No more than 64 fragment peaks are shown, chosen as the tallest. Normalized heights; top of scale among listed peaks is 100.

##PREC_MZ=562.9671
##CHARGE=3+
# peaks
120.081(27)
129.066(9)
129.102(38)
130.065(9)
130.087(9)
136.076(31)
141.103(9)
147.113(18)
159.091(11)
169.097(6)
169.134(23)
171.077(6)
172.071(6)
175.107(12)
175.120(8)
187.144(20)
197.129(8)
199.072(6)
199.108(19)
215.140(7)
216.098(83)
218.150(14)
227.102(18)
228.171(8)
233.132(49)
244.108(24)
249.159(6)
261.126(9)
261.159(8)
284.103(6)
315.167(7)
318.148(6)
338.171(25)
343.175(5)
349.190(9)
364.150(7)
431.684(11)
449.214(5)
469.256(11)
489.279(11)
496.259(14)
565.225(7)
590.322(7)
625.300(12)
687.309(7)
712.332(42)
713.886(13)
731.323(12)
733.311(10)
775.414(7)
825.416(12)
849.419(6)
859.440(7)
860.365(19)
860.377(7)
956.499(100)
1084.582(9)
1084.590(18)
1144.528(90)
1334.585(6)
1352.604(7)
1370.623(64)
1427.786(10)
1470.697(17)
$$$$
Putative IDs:
* M(+15.99)IGWVKPGGYIFFR: 99%
PTMs: oxidation on M1; Error: +2.5 ppm; Intensity explained: 27%; Backbone bonds with an ion: 7 of 13; Neutral mass: 1685.879 Da; Stretches of unproven order: M1-I2, W4-V5, G8-I11
Assignments: 120.081 is imm F | 136.076 is imm Y | 159.091 is imm W | 175.120 is y1 | 197.129 is b2-CH4SO | 233.132 is a2 | 261.126 is b2 | 318.148 is b3 | 343.175 is GWV internal | 469.256 is y3 | 713.886 is y12++ | 859.440 is y7 | 956.499 is y8 | 1084.590 is y9

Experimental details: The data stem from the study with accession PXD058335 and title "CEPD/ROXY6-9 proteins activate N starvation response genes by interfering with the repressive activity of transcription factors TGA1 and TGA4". Source species: Arabidopsis thaliana. Sample details: strain: Col-0; material: root; treatment: biotin 150 µM, 1 h; extract: streptavidin pull-down of biotinylated proteins. Digestion was done with trypsin. Instrument: Q Exactive HF. Peaks come from MaxQuant's processed lists, in which most multiply charged fragments are given as 1+.